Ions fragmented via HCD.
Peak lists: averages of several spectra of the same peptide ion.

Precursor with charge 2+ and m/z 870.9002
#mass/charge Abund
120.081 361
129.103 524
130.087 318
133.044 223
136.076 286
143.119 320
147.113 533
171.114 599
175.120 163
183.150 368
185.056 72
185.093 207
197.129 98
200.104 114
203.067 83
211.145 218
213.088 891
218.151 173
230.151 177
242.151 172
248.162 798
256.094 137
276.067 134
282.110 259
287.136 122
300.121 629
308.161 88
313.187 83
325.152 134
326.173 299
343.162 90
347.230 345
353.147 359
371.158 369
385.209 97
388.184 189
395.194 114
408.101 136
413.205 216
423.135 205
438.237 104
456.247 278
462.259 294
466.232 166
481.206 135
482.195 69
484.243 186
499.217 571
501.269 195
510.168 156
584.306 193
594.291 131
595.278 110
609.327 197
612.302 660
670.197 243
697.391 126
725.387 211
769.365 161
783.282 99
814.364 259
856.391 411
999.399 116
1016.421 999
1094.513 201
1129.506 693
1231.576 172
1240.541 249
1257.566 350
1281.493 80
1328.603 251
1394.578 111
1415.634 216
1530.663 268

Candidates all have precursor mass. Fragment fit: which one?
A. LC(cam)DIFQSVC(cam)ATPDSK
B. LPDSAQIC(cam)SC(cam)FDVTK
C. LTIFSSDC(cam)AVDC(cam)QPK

B fits best.

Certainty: 0.99
Fragment annotation:
120.081  imm(F)
129.103  y_1-H2O
130.087  y_1-NH3
133.044  imm(C(cam))
147.113  y_1
183.150  a_2
185.056  internal DS-H2O
185.093  internal PD-CO
200.104  internal AQ
203.067  internal DS
211.145  b_2
213.088  internal PD
230.151  y_2-H2O
242.151  internal QI
248.162  y_2
282.110  internal PDS-H2O
287.136  internal SAQ
300.121  internal PDS
308.161  b_3-H2O
313.187  internal AQI
326.173  b_3
347.230  y_3
371.158  internal PDSA
385.209  a_4
395.194  b_4-H2O
408.101  internal C(cam)SC(cam)
413.205  b_4
423.135  internal C(cam)FD
456.247  a_5
462.259  y_4
466.232  b_5-H2O
484.243  b_5
499.217  internal PDSAQ
510.168  internal SC(cam)FD
584.306  a_6
594.291  b_6-H2O
595.278  b_6-NH3
609.327  y_5
612.302  b_6
697.391  a_7
725.387  b_7
769.365  y_6
814.364  y_14 2+
856.391  y_7
999.399  y_8-NH3
1016.421  y_8
1129.506  y_9
1240.541  y_10-NH3
1257.566  y_10
1328.603  y_11
1394.578  b_12
1415.634  y_12
1530.663  y_13